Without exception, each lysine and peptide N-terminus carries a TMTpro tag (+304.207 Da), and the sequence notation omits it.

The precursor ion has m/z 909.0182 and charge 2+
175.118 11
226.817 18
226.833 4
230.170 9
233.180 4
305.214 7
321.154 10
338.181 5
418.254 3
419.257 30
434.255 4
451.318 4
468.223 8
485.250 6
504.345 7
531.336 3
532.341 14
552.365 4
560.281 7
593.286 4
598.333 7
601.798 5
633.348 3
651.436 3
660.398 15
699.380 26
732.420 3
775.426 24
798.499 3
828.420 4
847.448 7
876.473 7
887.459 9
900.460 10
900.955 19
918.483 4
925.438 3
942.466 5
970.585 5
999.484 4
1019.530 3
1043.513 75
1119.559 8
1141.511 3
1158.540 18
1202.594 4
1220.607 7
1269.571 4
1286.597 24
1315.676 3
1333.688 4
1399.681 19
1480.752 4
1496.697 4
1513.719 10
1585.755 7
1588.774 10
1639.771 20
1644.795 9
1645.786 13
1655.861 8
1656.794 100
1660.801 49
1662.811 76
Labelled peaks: 451.318 [y1+] | 552.365 [y2+] | 651.436 [y3+] | 798.499 [y4+] | 970.585 [y6+] | 434.255 [b1+] | 633.348 [b4+] | 732.420 [b5+] | 847.448 [b6+] | 918.483 [b7+] | 1019.530 [b8+] | 900.460 [b7-H2O+] | 305.214 [intact tag]
Hits:
1) EAGAVDATFVTK - 90%
Formula: C69[13C]14H135N15[15N]4O25; Monoisotopic mass: 1816.0228 Da; Precursor mass error: -0.5 ppm; Explained intensity: 7%; Measured neutral mass: 1816.022 Da; Order not shown by the fragments: A2-A4
Probably mixed in: NIQDTNETLFYR/2 at m/z 909.47, with 175.118 [y1+] | 338.181 [y2+] | 485.250 [y3+] | 532.341 [b2+] | 598.333 [y4+] | 660.398 [b3+] | 699.380 [y5+] | 775.426 [b4+] | 828.420 [y6+] | 876.473 [b5+] | 942.466 [y7+] | 1043.513 [y8+] | 1119.559 [b7+] | 1158.540 [y9+] | 1220.607 [b8+] | 1286.597 [y10+] | 1333.688 [b9+] | 1399.681 [y11+] | 1480.752 [b10+]

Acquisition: Cleavage enzyme: trypsin. Instrument of acquisition: Orbitrap Fusion Lumos.